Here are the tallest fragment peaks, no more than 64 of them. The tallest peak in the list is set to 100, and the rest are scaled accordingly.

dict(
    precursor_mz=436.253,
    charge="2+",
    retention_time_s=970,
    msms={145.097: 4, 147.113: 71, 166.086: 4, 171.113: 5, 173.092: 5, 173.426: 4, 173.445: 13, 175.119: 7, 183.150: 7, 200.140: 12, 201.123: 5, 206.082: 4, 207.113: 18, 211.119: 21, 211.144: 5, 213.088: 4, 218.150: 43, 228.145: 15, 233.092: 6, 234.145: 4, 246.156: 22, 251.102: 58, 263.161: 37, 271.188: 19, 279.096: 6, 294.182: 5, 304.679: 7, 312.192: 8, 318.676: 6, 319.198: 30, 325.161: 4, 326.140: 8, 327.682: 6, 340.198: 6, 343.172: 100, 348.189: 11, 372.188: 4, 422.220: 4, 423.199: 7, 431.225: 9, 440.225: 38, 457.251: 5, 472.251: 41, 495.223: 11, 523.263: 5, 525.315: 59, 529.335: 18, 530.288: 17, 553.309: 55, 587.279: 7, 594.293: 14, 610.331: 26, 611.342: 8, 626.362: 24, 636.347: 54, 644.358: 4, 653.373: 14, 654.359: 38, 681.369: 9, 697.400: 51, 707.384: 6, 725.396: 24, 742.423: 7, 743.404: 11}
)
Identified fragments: y1 at 147.113 | y2 at 218.150 | y3 at 319.198 | y5 at 529.335 | y6 at 644.358 | b2 at 228.145 | b3 at 343.172 | b4 at 440.225 | b5 at 553.309 | b6 at 654.359 | b6²⁺ at 327.682 | b7 at 725.396 | y2-H2O at 200.140 | y2-NH3 at 201.123 | b2-NH3 at 211.119 | b3-H2O at 325.161 | b4-NH3 at 423.199 | b6-H2O at 636.347 | b6-H2O²⁺ at 318.676 | b7-H2O at 707.384 | a5 at 525.315 | a6 at 626.362 | a7 at 697.400 | int(TA-CO) at 145.097 | int(TA) at 173.092 | int(PI-CO) at 183.150 | int(PI) at 211.144 | int(DP) at 213.088 | int(PIT-H2O) at 294.182 | int(PIT) at 312.192
Peptide: ARDPITAK
Confidence in the match: 99%
Alternative assignments: none found
PTMs: none
Formula: C37H66N12O12
Monoisotopic mass: 870.4923 Da
Bond coverage: 6 of 7
Species: Clostridioides difficile
Observed mass: 870.491 Da
Residues the ladder does not order: A1-R2

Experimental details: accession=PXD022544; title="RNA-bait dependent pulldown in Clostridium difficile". In terms of species, the sample is from Clostridioides difficile 630. Sample details: strain: 630; material: cell lysate; extract: RNA-bait pull-down eluate (streptavidin beads). Digestion was done with trypsin. Acquired on Orbitrap Fusion with HCD.